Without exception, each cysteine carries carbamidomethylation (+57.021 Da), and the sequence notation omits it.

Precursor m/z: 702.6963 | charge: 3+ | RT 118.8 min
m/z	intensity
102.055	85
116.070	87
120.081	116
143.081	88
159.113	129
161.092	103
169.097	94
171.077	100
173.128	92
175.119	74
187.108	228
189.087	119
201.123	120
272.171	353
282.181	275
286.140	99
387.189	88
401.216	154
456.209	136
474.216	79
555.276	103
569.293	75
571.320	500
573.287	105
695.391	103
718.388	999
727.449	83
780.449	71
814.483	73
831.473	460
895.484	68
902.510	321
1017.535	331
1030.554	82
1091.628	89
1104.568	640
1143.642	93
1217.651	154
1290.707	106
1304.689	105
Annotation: [(189.087, "b2"), (120.081, "immonium F"), (1290.707, "y11"), (161.092, "a2"), (695.391, "y12^2"), (171.077, "b2-H2O"), (1143.642, "y10"), (102.055, "immonium E"), (1030.554, "y9"), (175.119, "y1"), (780.449, "y14^2")]
Best match: STENDGIVFLDEIDKIAAR (confidence 90%)
Modifications: none; Molecular formula: C91H148N24O33; Monoisotopic mass: 2105.0641 Da; Error: +1.4 ppm; Matched intensity: 15%; Bonds covered: 7 of 18; Observed mass: 2105.067 Da; Order not shown by the fragments: S1-T2, E3-D5, G6-I7, D11-A18
Likely interfering peptide: VSLSDAIFGLEPR/2 at m/z 702.38, with b2 187.108, y2 272.171, y3 401.216, y5 571.320, b6 573.287, y6 718.388, y7 831.473, y8 902.510, y9 1017.535, y10 1104.568, y11 1217.651, y12 1304.689

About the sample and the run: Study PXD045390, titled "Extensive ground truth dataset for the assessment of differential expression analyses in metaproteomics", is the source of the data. Protein digestion was performed with trypsin. Spectra from Orbitrap Exploris 480, fragmentation method HCD.